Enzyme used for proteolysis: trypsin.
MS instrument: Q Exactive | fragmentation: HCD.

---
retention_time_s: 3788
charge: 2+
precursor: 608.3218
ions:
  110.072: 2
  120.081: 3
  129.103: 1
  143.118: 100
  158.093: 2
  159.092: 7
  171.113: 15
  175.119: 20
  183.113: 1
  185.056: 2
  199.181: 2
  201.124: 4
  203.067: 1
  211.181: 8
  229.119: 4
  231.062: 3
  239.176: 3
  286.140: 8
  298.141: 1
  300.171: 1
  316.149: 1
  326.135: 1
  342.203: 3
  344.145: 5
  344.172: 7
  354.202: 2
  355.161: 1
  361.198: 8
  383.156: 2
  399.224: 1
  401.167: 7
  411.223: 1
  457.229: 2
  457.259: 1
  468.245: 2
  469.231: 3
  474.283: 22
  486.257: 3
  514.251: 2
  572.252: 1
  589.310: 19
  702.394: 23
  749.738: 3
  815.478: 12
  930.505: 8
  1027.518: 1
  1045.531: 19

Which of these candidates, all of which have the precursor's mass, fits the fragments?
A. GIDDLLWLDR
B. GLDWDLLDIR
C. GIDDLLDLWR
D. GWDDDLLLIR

C, i.e. GIDDLLDLWR.

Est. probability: 0.99
Matched peaks: a_2 143.118; y_1-NH3 158.093; imm. W 159.092; b_2 171.113; y_1 175.119; int ID-CO 201.124; int DD-CO 203.067; int ID 229.119; int DD 231.062; b_3 286.140; int LW 300.171; int DLL 342.203; int IDD 344.145; y_2-NH3 344.172; y_2 361.198; b_4-H2O 383.156; b_4 401.167; int IDDL 457.229; y_3-NH3 457.259; y_3 474.283; a_5 486.257; b_5 514.251; y_4 589.310; y_5 702.394; y_6 815.478; y_7 930.505; y_8-H2O 1027.518; y_8 1045.531